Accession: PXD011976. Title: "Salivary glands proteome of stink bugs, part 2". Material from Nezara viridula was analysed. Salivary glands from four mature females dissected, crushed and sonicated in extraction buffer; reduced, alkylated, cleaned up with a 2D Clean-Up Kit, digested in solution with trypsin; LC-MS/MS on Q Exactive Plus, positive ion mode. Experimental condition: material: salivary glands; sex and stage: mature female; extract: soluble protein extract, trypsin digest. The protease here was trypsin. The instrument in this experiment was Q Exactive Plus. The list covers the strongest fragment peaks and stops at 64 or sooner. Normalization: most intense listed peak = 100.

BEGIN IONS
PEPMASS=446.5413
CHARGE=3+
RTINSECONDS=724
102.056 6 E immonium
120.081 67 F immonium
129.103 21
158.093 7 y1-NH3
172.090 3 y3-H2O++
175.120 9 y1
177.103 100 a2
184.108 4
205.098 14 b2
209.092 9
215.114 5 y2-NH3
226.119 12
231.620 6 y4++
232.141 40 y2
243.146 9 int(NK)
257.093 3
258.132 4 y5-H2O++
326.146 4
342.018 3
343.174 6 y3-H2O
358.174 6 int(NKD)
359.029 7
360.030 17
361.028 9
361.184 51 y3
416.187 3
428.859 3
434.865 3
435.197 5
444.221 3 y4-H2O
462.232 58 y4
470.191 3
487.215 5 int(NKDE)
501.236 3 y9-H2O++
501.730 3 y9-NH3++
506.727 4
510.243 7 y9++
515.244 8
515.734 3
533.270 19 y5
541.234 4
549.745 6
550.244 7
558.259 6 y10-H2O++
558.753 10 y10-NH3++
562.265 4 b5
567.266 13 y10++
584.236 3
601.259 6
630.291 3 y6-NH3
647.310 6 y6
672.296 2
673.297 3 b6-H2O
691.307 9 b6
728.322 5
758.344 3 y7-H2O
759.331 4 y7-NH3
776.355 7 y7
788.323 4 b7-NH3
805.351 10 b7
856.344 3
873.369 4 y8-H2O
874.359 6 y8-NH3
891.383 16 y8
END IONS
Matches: {"GFNKDENATEGR": "99%"}
Modified residues: none
Monoisotopic mass: 1336.6008 Da
Precursor mass error: +1.0 ppm
Precursor neutral mass: 1336.602 Da
Stretches of unproven order: G1-F2